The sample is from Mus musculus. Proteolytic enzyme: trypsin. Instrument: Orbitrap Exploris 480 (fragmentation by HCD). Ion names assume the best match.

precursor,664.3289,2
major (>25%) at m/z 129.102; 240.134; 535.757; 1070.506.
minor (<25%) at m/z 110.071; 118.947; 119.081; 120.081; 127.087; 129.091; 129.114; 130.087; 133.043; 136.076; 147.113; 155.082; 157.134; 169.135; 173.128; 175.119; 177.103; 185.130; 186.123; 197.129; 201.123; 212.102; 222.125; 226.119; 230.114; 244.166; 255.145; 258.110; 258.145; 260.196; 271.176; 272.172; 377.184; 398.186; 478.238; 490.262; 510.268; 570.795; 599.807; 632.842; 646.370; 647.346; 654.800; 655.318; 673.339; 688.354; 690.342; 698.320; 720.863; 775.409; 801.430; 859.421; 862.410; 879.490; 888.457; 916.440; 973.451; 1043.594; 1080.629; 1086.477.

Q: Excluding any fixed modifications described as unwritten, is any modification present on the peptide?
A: None to report.

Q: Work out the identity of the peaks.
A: y1 175.119 | y4 510.268 | y5 673.339 | y6 859.421 | y7 916.440 | y8 973.451 | y9 1070.506 | y9 2+ 535.757 | y10 2+ 599.807 | b2 258.145 | b6 655.318 | b2-H2O 240.134 | b5-H2O 2+ 226.119 | int PG-CO 127.087 | int PG 155.082 | int PGG 212.102 | imm F 120.081 | imm R 129.114 | imm Y 136.076

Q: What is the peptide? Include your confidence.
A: EKPGGWYSTFR (99%)

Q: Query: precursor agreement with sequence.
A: The deviation from the calculated m/z of 664.3251 is +5.7 ppm.

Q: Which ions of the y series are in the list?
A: y1, y4, y5, y6, y7, y8, y9 and y10.